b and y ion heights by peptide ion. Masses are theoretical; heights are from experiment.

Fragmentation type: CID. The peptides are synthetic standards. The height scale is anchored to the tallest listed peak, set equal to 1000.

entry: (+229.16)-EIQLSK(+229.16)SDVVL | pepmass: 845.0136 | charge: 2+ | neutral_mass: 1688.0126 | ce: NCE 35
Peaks
359.213: 40 = b1
472.297: 30 = b2
579.368: 50 = b6^2
600.355: 50 = b3
622.884: 30 = b7^2
680.398: 1000 = b8^2
713.440: 50 = b4
729.932: 610 = b9^2
779.466: 780 = b10^2
800.472: 20 = b5
889.556: 20 = y6
976.588: 50 = y7
1089.672: 30 = y8
1217.730: 30 = y9
1330.814: 30 = y10

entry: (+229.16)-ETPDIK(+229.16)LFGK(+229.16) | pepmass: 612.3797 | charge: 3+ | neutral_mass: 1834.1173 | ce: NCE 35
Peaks
359.213: 90 = b1
376.276: 20 = y1
433.297: 90 = y2
460.260: 90 = b2
525.857: 90 = y5^2
557.313: 20 = b3
571.845: 130 = b6^2
580.366: 140 = y3
582.399: 1000 = y6^2
628.387: 140 = b7^2
639.913: 20 = y7^2
672.340: 640 = b4
688.439: 180 = y8^2
693.450: 110 = y4
701.921: 100 = b8^2
730.432: 30 = b9^2
738.963: 200 = y9^2
785.424: 30 = b5

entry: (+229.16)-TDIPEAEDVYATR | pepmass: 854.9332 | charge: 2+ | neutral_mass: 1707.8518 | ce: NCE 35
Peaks
331.218: 60 = b1
347.204: 10 = y3
446.245: 1000 = b2
510.267: 30 = y4
559.329: 430 = b3
609.336: 640 = y5
724.362: 120 = y6
785.424: 160 = b5
924.442: 170 = y8
985.504: 90 = b7
1053.485: 30 = y9
1100.531: 520 = b8
1150.537: 820 = y10
1199.599: 80 = b9
1263.622: 510 = y11
1362.663: 50 = b10
1378.649: 80 = y12
1433.700: 40 = b11
1534.747: 40 = b12

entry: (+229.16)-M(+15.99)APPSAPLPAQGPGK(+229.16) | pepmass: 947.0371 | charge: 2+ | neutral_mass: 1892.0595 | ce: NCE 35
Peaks
376.276: 40 = y1
377.206: 170 = b1
433.297: 20 = y2
442.264: 40 = y7^2
448.243: 340 = b2
530.350: 190 = y3
545.295: 60 = b3
547.332: 30 = y9^2
587.371: 320 = y4
626.367: 10 = y11^2
674.893: 50 = y12^2
715.430: 110 = y5
723.419: 1000 = y13^2
729.380: 100 = b5
786.467: 20 = y6
800.417: 400 = b6
883.520: 840 = y7
897.470: 10 = b7
996.604: 40 = y8
1010.554: 290 = b8
1093.657: 680 = y9
1164.694: 160 = y10
1178.644: 60 = b10
1251.726: 80 = y11
1306.703: 100 = b11
1348.779: 110 = y12
1363.724: 30 = b12
1445.831: 450 = y13
1516.869: 80 = y14
1517.798: 110 = b14

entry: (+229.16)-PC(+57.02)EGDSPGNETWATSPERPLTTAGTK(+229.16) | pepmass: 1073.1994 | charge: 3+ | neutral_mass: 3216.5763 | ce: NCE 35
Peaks
376.276: 51 = y1
477.323: 10 = y2
487.254: 31 = b2
534.345: 51 = y3
587.361: 122 = y9^2
605.382: 31 = y4
616.296: 122 = b3
673.318: 41 = b4
700.409: 71 = y11^2
706.430: 41 = y5
743.925: 71 = y12^2
788.345: 1000 = b5
794.449: 41 = y13^2
807.477: 71 = y6
829.967: 71 = y14^2
875.377: 153 = b6
920.561: 10 = y7
923.007: 61 = y15^2
972.429: 31 = b7
973.531: 224 = y16^2
1017.614: 224 = y8
1029.451: 51 = b8
1038.052: 224 = y17^2
1095.074: 41 = y18^2
1100.992: 133 = b18^2
1123.584: 194 = y19^2
1143.494: 31 = b9
1172.111: 133 = y20^2
1173.715: 31 = y9
1206.060: 20 = b20^2
1215.627: 1000 = y21^2
1256.584: 31 = b21^2
1272.536: 112 = b10
1301.651: 265 = y23^2
1302.758: 41 = y10
1307.108: 31 = b22^2
1342.627: 51 = b23^2
1366.172: 71 = y24^2
1371.137: 20 = b24^2
1373.584: 51 = b11
1399.811: 82 = y11
1421.661: 51 = b25^2
1446.188: 51 = y25^2
1486.843: 71 = y12
1559.663: 41 = b12
1587.890: 51 = y13
1630.701: 31 = b13
1658.927: 31 = y14
1731.748: 31 = b14
1818.780: 20 = b15
1845.007: 20 = y15

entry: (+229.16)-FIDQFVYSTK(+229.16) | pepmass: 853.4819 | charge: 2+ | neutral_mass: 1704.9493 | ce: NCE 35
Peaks
376.276: 100 = y1
377.239: 190 = b1
477.323: 100 = y2
487.281: 20 = y6^2
490.323: 150 = b2
564.355: 220 = y3
605.350: 1000 = b3
608.824: 20 = y8^2
727.419: 340 = y4
733.408: 130 = b4
826.487: 230 = y5
880.477: 150 = b5
973.556: 170 = y6
979.545: 250 = b6
1101.614: 700 = y7
1142.608: 130 = b7
1216.641: 210 = y8
1229.640: 70 = b8
1329.725: 120 = y9
1330.688: 110 = b9

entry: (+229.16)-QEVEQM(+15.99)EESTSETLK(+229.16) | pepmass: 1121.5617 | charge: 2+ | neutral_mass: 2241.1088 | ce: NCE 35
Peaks
358.229: 110 = b1
376.276: 470 = y1
487.271: 620 = b2
489.360: 200 = y2
562.306: 10 = y8^2
586.340: 480 = b3
590.407: 470 = y3
700.345: 40 = y10^2
715.382: 1000 = b4
719.450: 150 = y4
806.482: 490 = y5
828.895: 10 = y12^2
843.441: 660 = b5
878.430: 40 = y13^2
907.530: 320 = y6
942.951: 40 = y14^2
990.476: 180 = b6
994.562: 990 = y7
1123.604: 50 = y8
1248.562: 300 = b8
1252.647: 170 = y9
1335.594: 450 = b9
1399.682: 180 = y10
1436.641: 100 = b10
1523.673: 20 = b11
1527.741: 190 = y11
1652.716: 110 = b12
1656.784: 220 = y12
1753.764: 40 = b13
1755.852: 210 = y13
1866.848: 240 = b14
1884.895: 120 = y14

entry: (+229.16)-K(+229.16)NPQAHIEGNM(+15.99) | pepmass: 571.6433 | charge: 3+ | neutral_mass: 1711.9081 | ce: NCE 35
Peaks
166.053: 40 = y1
280.096: 53 = y2
294.218: 13 = b1^2
337.118: 80 = y3
351.239: 80 = b2^2
463.795: 93 = b4^2
466.160: 53 = y4
499.313: 280 = b5^2
579.244: 27 = y5
587.428: 13 = b1
624.385: 373 = b7^2
688.906: 1000 = b8^2
701.471: 40 = b2
716.303: 40 = y6
717.417: 293 = b9^2
774.438: 453 = b10^2
997.620: 53 = b5

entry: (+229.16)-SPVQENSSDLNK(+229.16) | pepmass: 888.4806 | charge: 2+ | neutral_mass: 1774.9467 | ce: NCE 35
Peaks
317.202: 260 = b1
376.276: 200 = y1
490.319: 200 = y2
513.323: 150 = b3
568.293: 40 = y8^2
603.403: 1000 = y3
632.323: 20 = y9^2
641.382: 200 = b4
718.430: 140 = y4
730.383: 180 = y11^2
770.425: 280 = b5
805.462: 180 = y5
892.494: 80 = y6
971.500: 90 = b7
1006.537: 390 = y7
1058.532: 40 = b8
1135.579: 240 = y8
1173.558: 790 = b9
1263.638: 130 = y9
1286.643: 90 = b10
1362.706: 30 = y10
1400.686: 100 = b11
1459.759: 500 = y11

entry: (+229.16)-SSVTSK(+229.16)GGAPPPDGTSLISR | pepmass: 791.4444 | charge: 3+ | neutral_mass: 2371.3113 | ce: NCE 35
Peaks
317.202: 20 = b1
404.234: 30 = b2
473.254: 50 = y9^2
488.319: 10 = y4
503.303: 40 = b3
521.780: 190 = y10^2
524.824: 90 = b6^2
553.335: 70 = b7^2
570.306: 200 = y11^2
575.351: 20 = y5
581.845: 410 = b8^2
604.350: 50 = b4
605.825: 10 = y12^2
617.364: 1000 = b9^2
634.336: 20 = y13^2
665.890: 150 = b10^2
691.382: 20 = b5
714.417: 30 = b11^2
733.420: 700 = y7
762.943: 30 = b12^2
820.456: 440 = b13^2
841.475: 30 = y15^2
848.447: 60 = y8
848.967: 20 = b14^2
884.991: 60 = y16^2
899.491: 20 = b15^2
935.515: 100 = y17^2
943.007: 40 = b16^2
945.500: 150 = y9
985.049: 130 = y18^2
999.549: 30 = b17^2
1028.565: 70 = y19^2
1042.553: 160 = y10
1048.640: 70 = b6
1056.091: 20 = b18^2
1099.607: 90 = b19^2
1105.662: 10 = b7
1139.605: 540 = y11
1162.683: 50 = b8
1210.643: 30 = y12
1233.720: 270 = b9
1267.664: 30 = y13
1324.686: 50 = y14

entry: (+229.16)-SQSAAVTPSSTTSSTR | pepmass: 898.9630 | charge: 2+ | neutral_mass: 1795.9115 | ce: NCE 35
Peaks
276.167: 10 = y2
317.202: 100 = b1
363.199: 20 = y3
445.261: 200 = b2
450.231: 30 = y4
532.293: 280 = b3
551.278: 40 = y5
603.330: 450 = b4
652.326: 50 = y6
674.367: 880 = b5
739.358: 50 = y7
740.866: 10 = y15^2
773.435: 1000 = b6
826.390: 50 = y8
874.483: 980 = b7
923.443: 990 = y9
971.536: 20 = b8
1024.491: 930 = y10
1058.568: 60 = b9
1123.559: 470 = y11
1145.600: 30 = b10
1194.596: 500 = y12
1246.648: 50 = b11
1265.633: 280 = y13
1347.695: 60 = b12
1352.665: 300 = y14
1434.727: 30 = b13
1480.724: 140 = y15
1521.759: 30 = b14
1622.807: 70 = b15

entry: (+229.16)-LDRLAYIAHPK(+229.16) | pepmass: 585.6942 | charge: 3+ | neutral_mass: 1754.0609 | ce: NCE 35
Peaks
237.168: 20 = y2^2
305.697: 50 = y3^2
307.695: 10 = b3^2
341.216: 10 = y4^2
343.254: 10 = b1
376.276: 120 = y1
399.755: 20 = b5^2
458.281: 70 = b2
473.328: 1000 = y2
481.287: 100 = b6^2
514.808: 10 = y7^2
537.829: 170 = b7^2
571.350: 50 = y8^2
573.348: 240 = b8^2
610.387: 60 = y3
641.877: 710 = b9^2
649.401: 130 = y9^2
681.424: 50 = y4
690.404: 20 = b10^2
706.914: 30 = y10^2
794.509: 20 = y5
957.572: 10 = y6
961.567: 30 = b6
1074.651: 30 = b7
1145.688: 150 = b8
1282.747: 30 = b9